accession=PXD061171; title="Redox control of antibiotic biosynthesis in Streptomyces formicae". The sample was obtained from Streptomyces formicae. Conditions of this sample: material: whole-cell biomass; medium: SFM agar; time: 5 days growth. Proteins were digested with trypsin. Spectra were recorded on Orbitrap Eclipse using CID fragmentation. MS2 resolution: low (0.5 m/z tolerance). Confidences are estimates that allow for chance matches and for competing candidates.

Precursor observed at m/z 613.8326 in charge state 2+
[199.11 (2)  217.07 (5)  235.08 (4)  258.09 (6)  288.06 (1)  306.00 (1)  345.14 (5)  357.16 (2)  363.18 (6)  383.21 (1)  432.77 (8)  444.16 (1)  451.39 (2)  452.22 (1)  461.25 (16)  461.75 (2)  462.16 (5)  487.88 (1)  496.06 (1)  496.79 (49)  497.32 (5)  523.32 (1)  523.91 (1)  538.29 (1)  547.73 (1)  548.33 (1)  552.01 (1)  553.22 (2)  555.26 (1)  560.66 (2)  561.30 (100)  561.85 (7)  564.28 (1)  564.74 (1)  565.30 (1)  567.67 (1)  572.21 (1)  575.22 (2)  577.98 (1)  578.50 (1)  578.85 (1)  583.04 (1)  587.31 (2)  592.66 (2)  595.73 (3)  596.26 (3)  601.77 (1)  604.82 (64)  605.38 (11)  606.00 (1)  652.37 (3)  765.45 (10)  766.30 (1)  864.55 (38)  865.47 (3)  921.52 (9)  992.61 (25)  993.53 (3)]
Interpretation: (tmtpro)-FAELVGAES, probability 99%
Modified residues: a TMTpro tag on the N-terminus | Molecular formula: C49[13C]7H88N10[15N]2O18 | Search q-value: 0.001 | From protein: Probable subtilase-type protease inhibitor (sti, A0A291Q0S2) | Protein positions: 90-98 | Taxon: Streptomyces formicae | Neutral mass: 1225.651 Da | Specificity: one end was not made by the enzyme | Order not shown by the fragments: F1-E3, E8-S9
Marked peaks:
ion	m/z
prec-H2O++	604.82
b5	864.55
b7	992.61
b4	765.45
b6	921.52
y4	363.18
y4-H2O	345.14
y2-H2O	217.07
y2	235.08
b7 isotope	993.53
b3	652.37
b5 isotope	865.47
y6	575.22
b4 isotope	766.30